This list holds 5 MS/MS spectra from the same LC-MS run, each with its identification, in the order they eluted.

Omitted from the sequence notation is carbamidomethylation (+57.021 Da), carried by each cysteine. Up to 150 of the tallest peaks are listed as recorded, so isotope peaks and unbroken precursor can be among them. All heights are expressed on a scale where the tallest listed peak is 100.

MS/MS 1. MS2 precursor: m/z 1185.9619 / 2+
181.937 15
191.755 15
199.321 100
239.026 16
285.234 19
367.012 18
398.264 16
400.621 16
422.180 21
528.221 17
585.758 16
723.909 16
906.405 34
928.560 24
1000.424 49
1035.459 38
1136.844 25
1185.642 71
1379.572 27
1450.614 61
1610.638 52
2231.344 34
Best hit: EECNDLCASQEENQEICSR
Probability correct: 90%
Alternatives: none
Theoretical neutral mass: 2369.9158 Da
Precursor neutral mass: 2369.909 Da
Residues whose order the peaks leave open: E1-L6, S9-E11, N13-I16, C17-R19
Ions assigned: 422.18 y3, 906.41 y7, 1035.46 y8, 1379.57 y11, 1450.61 y12, 1610.64 y13

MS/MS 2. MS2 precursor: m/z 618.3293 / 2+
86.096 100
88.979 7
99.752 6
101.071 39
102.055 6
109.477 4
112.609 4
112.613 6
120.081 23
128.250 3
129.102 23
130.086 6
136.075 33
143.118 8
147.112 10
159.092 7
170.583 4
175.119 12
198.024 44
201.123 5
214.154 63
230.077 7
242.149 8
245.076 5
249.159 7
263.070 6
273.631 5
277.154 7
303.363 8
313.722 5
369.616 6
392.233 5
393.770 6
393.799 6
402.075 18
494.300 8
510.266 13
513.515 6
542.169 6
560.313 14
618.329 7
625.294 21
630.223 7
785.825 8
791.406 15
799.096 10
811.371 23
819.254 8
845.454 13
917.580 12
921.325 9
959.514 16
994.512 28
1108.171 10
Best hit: YLNWVGINTR
Probability correct: 90%
Alternatives: none
Theoretical neutral mass: 1234.6459 Da
Precursor neutral mass: 1234.644 Da
Residues whose order the peaks leave open: Y1-L2, W4-V5, G6-T9
Ions assigned: 175.12 y1, 560.31 y5, 845.45 y7, 277.15 b2, 249.16 a2, 618.33 precursor²⁺, 86.10 immonium L/I, 136.08 immonium Y, 159.09 immonium W

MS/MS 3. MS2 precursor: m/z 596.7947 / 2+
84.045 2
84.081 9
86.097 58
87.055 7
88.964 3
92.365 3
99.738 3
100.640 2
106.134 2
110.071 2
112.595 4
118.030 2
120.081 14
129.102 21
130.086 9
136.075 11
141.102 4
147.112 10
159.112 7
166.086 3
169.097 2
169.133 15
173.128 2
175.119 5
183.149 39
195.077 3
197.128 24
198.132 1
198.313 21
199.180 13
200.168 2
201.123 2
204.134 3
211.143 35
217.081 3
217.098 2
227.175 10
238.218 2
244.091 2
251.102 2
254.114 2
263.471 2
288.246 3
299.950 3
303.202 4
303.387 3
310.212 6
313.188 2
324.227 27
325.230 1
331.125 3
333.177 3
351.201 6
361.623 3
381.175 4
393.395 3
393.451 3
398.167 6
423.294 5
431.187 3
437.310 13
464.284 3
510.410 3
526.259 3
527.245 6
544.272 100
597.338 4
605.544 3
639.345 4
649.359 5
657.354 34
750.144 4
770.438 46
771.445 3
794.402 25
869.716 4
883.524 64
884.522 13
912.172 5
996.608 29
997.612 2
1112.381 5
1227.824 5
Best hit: [Gln->pyro-Glu]-QTSVSENLFGK
Probability correct: 99%
Alternatives: none
Theoretical neutral mass: 1191.5772 Da
Precursor neutral mass: 1191.575 Da
Residues whose order the peaks leave open: Q1-V4, S5-N7
Ions assigned: 147.11 y1, 204.13 y2, 351.20 y3, 464.28 y4, 794.40 y7, 129.10 y1-H2O, 130.09 y1-NH3, 195.08 b2-H2O, 381.18 b4-H2O, 84.05 a1, 84.08 immonium K-NH3, 86.10 immonium L/I, 87.06 immonium N, 120.08 immonium F
Probably co-isolated: VPLLLLPNGEK (2+, m/z 596.87): 197.13 b2, 310.21 b3, 333.18 y3, 423.29 b4, 544.27 y5, 657.35 y6, 770.44 y7, 883.52 y8, 996.61 y9

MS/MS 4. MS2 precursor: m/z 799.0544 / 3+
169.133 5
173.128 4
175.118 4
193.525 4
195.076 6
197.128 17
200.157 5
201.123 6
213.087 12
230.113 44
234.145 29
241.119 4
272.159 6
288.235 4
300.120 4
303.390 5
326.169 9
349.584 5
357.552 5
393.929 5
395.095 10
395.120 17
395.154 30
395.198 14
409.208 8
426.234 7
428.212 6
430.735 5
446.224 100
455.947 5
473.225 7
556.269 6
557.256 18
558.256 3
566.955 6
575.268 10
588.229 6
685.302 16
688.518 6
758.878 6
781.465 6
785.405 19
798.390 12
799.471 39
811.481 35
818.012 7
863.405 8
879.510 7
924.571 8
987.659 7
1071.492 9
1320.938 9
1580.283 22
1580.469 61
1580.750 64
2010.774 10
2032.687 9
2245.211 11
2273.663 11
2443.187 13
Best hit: TQPVPDLTEEITDNGPIEPDSK
Probability correct: 90%
Alternatives: none
Theoretical neutral mass: 2394.1438 Da
Precursor neutral mass: 2394.141 Da
Residues whose order the peaks leave open: T1-Q2, P3-V4, P5-T12, D13-G15, P16-I17, P19-D20, S21-K22
Ions assigned: 234.15 y2, 446.22 y4, 575.27 y5, 785.41 y7, 1071.49 y10, 230.11 b2, 426.23 b4, 428.21 y4-H2O, 557.26 y5-H2O, 213.09 b2-NH3, 409.21 b4-NH3, 300.12 PDS internal, 326.17 PDL internal, 473.23 LTEE internal, 685.30 PDLTEE internal, 558.26 y5-H2O M+1

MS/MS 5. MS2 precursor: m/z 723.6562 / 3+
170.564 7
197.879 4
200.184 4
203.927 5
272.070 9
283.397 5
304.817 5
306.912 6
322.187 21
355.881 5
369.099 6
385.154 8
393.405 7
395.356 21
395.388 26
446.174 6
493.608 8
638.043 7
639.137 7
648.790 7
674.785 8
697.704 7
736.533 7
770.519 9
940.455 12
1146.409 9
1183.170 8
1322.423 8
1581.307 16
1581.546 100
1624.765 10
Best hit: [Gln->pyro-Glu]-QCLFENDPEINELFDFR
Probability correct: 90%
Alternatives: none
Theoretical neutral mass: 2167.9521 Da
Precursor neutral mass: 2167.947 Da
Residues whose order the peaks leave open: Q1-C2, F4-I10, N11-D15, F16-R17
Ions assigned: 322.19 y2, 940.46 y7, 272.07 b2, 385.15 b3

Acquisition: Taxon: Schistosoma mansoni. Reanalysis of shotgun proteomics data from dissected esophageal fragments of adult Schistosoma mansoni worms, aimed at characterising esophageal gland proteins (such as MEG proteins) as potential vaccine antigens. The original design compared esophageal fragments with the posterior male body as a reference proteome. Sample conditions: material: esophageal fragment of adult worm; time: adult, 45 days after mouse infection. The proteins were cleaved with trypsin. Run on Q Exactive HF.